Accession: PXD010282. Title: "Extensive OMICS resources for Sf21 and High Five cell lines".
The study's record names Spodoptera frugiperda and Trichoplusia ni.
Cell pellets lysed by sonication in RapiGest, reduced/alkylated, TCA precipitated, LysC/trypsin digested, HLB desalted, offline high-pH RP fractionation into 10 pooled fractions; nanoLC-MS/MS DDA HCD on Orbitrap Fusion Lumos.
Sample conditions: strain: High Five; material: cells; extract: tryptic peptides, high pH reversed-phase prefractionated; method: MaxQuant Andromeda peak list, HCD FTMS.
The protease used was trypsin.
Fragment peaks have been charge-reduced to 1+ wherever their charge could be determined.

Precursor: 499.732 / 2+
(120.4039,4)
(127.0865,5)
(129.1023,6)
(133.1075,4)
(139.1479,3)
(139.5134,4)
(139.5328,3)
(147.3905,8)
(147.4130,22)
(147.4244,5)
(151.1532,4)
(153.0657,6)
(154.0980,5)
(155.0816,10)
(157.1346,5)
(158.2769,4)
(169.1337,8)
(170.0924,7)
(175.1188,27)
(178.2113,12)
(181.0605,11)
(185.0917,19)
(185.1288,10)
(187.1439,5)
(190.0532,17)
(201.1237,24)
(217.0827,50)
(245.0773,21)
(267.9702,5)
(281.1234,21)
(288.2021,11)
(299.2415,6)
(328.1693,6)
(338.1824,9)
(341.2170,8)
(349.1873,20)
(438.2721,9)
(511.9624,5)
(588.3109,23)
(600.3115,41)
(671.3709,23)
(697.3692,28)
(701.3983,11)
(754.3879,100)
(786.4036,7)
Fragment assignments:
m/z 175.12: y1+ +R
m/z 338.18: y2+ +Y
m/z 600.31: y4+ +VY
m/z 697.37: y5+ +P
m/z 349.19: y5++
m/z 754.39: y6+ +G
m/z 245.08: b2+ +DE
m/z 217.08: a2+
m/z 127.09: int(GP-CO)
m/z 155.08: int(GP)
Candidates:
1. DEGPVYYR: 95%
Modified residues: none
Elemental formula: C45H63N11O15
Share of listed intensity explained: 48%
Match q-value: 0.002
Measured neutral mass: 997.449 Da